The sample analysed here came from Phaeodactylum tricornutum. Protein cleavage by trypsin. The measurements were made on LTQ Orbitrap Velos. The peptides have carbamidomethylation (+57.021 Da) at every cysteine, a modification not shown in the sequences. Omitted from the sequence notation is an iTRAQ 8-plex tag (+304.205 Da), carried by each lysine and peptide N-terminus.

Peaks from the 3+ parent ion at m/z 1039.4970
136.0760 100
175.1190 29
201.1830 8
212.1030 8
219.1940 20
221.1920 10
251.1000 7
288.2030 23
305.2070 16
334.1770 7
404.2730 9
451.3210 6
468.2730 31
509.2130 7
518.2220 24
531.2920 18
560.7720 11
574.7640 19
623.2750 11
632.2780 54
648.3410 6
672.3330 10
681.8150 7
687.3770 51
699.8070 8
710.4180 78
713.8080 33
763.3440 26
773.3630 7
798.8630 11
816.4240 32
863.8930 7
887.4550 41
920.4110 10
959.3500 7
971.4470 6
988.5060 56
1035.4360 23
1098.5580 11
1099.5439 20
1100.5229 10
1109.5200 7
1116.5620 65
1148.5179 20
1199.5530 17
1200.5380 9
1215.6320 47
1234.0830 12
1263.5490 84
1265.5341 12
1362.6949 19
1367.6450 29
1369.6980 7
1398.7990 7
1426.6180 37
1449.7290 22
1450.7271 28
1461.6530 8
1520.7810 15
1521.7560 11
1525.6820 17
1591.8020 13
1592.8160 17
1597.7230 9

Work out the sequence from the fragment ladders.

From precursor m/z 1039.4970 and charge 3+, the neutral mass comes to 3115.469 Da.

y ladder (C-terminus first), start = water + proton (19.018):
y1 175.1190: +156.1012 = R
y2 288.2030: +113.0840 = L/I
y4 531.2920: +243.0890 = a gap consistent with D + Q, or E + N, or G + W
y(n) 687.3770: +156.0850 = a gap consistent with R, or G + V
y(n) 816.4240: +129.0470 = E
y(n) 887.4550: +71.0310 = A
y(n) 988.5060: +101.0510 = T
y(n) 1116.5620: +128.0560 = Q
y(n) 1215.6320: +99.0700 = V
y(n) 1362.6949: +147.0629 = F
y(n) 1449.7290: +87.0341 = S
y(n) 1520.7810: +71.0520 = A
y(n) 1591.8020: +71.0210 = A
From the last y ion up to MH+: 1524.67 = a stretch of undetermined residues

Reading from the N-terminal end, the b series starts at a proton (1.007):
b1 468.2730: +467.2657 = Y with the terminal +304.21
b3 672.3330: +204.0600 = a gap consistent with G + M(+15.99)
b5 920.4110: +248.0780 = a gap consistent with M(+15.99) + T
b6 1035.4360: +115.0250 = D
b7 1148.5179: +113.0819 = L/I
b8 1263.5490: +115.0311 = D
b9 1426.6180: +163.0690 = Y
b10 1525.6820: +99.0640 = V

Putting the steps together: Y[gap 204.0600][gap 248.0780]DLDYVAASFVQTAE[gap 156.0850][gap 243.0890]LR. This is not a full sequence. I and L are not distinguished.

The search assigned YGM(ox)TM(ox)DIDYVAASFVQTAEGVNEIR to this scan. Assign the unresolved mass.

204.0600 = GM(ox) (calculated 204.057)
248.0780 = TM(ox) (calculated 248.083)
156.0850 = GV (calculated 156.090)
243.0890 = NE (calculated 243.086)
Its calculated mass is 3115.479 Da, and the precursor gives 3115.469.

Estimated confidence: 99%
Explained peaks: 136.0760 -> imm(Y); 1263.5490 -> b8+; 1116.5620 -> y10+; 988.5060 -> y9+; 687.3770 -> y6+; 1215.6320 -> y11+; 887.4550 -> y8+; 1426.6180 -> b9+; 816.4240 -> y7+; 468.2730 -> b1+; 175.1190 -> y1+; 1450.7271 -> y13+ M+1; 288.2030 -> y2+; 1035.4360 -> b6+; 1449.7290 -> y13+; 1148.5179 -> b7+; 1099.5439 -> y10-NH3+; 1362.6949 -> y12+; 531.2920 -> y4+; 1592.8160 -> y15+ M+1; 1525.6820 -> b10+; 1199.5530 -> b8-CH4SO+; 1520.7810 -> y14+; 1591.8020 -> y15+; 1098.5580 -> y10-H2O+; 672.3330 -> b3+; 920.4110 -> b5+; 334.1770 -> internal YVA; 971.4470 -> b6-CH4SO+